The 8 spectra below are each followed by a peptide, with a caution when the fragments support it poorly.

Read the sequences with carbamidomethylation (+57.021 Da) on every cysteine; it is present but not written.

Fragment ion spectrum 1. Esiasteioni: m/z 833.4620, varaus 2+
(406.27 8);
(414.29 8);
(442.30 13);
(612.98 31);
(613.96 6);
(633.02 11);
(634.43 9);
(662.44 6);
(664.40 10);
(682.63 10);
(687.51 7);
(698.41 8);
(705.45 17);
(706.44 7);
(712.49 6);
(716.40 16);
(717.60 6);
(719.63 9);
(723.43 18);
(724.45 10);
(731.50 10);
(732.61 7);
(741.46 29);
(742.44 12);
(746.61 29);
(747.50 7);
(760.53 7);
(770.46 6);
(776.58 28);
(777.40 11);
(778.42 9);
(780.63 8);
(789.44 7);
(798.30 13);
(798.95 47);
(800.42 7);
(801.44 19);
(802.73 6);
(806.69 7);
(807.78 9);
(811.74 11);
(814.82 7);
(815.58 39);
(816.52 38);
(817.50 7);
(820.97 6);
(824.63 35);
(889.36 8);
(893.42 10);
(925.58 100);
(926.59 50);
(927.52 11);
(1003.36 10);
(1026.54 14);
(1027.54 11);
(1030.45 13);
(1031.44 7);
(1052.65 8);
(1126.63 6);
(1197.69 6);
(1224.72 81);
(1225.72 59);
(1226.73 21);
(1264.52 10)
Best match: no confident match

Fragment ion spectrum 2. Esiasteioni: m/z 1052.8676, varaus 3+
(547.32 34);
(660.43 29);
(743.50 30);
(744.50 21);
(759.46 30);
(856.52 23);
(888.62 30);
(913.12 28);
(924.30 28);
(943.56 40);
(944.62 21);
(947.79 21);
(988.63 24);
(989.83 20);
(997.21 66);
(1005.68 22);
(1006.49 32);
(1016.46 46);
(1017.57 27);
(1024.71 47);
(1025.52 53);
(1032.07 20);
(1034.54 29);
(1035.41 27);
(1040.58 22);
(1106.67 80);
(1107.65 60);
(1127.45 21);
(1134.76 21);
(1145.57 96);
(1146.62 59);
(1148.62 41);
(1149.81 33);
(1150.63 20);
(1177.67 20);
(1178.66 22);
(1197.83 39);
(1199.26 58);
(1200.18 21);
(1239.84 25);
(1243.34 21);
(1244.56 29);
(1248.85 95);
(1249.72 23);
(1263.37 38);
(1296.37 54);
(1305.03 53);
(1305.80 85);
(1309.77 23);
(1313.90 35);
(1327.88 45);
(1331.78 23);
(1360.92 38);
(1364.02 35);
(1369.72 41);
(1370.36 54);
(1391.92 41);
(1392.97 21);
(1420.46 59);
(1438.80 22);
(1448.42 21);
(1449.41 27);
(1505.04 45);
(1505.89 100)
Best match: no confident match

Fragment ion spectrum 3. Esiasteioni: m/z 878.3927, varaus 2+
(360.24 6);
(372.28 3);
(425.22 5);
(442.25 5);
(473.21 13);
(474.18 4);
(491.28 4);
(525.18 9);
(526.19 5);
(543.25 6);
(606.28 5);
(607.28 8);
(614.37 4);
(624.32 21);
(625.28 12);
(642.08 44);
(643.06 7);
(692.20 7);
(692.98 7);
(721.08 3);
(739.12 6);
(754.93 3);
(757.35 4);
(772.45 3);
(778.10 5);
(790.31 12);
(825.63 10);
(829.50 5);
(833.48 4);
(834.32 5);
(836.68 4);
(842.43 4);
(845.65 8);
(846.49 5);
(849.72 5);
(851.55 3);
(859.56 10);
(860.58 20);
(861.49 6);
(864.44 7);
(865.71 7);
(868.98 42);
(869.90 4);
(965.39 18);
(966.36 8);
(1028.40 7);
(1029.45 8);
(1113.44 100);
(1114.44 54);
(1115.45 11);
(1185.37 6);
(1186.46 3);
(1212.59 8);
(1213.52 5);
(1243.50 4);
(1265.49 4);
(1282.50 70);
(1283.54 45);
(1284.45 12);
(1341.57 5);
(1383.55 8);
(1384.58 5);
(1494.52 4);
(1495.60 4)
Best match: unassigned

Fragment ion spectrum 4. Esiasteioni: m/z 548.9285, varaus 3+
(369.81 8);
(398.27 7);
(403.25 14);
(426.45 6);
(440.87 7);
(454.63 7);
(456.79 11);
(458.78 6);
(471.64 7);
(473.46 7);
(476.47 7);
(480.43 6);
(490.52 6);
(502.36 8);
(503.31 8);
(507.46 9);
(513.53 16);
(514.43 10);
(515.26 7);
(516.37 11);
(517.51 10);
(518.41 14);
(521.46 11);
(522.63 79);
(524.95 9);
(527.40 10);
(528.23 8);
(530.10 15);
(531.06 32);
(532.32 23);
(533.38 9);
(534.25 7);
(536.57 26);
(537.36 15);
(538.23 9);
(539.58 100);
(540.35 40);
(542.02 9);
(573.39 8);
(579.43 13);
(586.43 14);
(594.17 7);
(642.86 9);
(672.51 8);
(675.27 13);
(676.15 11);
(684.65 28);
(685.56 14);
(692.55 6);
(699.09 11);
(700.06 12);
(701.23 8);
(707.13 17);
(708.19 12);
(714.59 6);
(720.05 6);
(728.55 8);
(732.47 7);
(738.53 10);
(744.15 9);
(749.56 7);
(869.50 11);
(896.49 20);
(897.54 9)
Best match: none found

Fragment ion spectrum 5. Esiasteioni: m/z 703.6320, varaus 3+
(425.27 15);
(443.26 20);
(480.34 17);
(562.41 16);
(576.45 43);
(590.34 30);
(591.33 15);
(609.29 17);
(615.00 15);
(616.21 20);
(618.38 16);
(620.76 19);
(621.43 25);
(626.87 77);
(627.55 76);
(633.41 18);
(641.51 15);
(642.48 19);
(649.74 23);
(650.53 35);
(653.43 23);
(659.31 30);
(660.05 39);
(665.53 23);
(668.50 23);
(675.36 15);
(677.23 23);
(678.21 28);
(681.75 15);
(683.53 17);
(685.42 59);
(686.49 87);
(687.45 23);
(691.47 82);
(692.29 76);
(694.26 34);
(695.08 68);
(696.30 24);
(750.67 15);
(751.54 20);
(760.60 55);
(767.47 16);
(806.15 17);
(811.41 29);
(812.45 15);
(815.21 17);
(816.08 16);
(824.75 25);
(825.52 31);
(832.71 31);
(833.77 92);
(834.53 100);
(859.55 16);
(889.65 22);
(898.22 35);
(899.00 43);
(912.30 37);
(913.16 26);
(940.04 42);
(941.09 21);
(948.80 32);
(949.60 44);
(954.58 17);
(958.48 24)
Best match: no reliable match

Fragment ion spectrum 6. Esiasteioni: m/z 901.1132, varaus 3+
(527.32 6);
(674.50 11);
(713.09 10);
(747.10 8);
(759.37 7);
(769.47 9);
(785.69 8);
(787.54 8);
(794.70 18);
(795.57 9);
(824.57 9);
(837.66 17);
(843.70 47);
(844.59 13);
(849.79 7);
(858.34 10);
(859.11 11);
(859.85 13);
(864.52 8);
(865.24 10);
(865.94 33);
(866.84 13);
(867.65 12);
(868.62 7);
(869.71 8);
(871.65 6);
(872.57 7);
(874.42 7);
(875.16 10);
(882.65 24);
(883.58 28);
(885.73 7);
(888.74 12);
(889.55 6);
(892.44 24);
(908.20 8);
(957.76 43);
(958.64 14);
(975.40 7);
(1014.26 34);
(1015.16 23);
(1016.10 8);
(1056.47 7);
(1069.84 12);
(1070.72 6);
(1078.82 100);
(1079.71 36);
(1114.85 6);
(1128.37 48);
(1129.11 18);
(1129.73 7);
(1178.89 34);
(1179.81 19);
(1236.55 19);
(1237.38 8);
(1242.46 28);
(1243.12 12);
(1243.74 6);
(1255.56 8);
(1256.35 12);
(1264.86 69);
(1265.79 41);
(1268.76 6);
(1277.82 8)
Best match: TAGDTVELVVQYRPDEYNRFEAK picked at isotope +1
How sure: 0.90
Close rivals: none found
Ion assignments: {"1056.47": "y8", "713.09": "y11++", "794.70": "y12++", "908.20": "y14++", "957.76": "y15++", "1014.26": "y16++", "1078.82": "y17++", "1128.37": "y18++", "1178.89": "y19++", "1236.55": "y20++", "824.57": "y20+++", "1264.86": "y21++", "843.70": "y21+++", "787.54": "b8", "1242.46": "b21++", "1277.82": "b22++", "527.32": "b6-H2O", "769.47": "b8-H2O", "759.37": "a8"}

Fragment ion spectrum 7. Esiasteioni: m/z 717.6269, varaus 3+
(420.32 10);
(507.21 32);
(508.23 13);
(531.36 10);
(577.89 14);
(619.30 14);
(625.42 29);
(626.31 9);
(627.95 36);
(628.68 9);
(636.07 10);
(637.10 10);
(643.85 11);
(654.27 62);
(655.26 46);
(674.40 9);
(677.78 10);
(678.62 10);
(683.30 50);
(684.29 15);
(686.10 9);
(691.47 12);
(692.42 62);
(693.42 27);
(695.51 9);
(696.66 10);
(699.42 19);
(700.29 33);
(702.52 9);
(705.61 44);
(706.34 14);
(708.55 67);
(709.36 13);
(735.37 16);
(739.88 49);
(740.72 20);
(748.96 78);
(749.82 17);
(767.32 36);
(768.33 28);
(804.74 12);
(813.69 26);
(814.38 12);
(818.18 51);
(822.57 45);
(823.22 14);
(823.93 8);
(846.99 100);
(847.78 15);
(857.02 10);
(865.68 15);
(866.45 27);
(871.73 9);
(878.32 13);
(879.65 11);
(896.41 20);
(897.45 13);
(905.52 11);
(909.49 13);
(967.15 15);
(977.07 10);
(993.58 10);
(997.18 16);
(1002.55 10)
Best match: no reliable match

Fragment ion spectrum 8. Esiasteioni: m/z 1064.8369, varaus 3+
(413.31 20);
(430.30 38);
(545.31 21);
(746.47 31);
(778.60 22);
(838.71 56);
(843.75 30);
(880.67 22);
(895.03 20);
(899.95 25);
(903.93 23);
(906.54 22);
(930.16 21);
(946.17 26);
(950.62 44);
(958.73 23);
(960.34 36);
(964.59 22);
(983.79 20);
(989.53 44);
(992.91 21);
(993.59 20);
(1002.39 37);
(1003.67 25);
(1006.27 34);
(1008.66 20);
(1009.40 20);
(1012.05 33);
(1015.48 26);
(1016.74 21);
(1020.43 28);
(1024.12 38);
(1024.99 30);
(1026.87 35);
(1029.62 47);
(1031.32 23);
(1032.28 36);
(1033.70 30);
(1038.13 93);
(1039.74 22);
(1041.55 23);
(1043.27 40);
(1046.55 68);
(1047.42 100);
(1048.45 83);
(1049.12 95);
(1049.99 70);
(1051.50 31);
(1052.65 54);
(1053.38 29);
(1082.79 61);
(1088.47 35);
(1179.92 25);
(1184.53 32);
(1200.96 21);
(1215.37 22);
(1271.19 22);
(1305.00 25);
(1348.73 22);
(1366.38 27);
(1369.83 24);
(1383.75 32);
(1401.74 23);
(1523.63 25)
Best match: none found

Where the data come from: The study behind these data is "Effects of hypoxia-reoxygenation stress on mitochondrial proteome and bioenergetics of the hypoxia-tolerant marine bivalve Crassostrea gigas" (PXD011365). In terms of species, the sample is from Magallana gigas. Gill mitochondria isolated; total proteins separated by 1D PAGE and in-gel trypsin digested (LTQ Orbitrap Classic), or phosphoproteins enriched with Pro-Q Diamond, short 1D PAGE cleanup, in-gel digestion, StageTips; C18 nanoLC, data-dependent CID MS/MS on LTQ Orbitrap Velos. Sample details: material: gill mitochondria; extract: phosphoprotein-enriched mitochondrial proteins. Peptides were generated by digestion with trypsin. Low-resolution MS/MS; allow 0.5 m/z on fragment masses.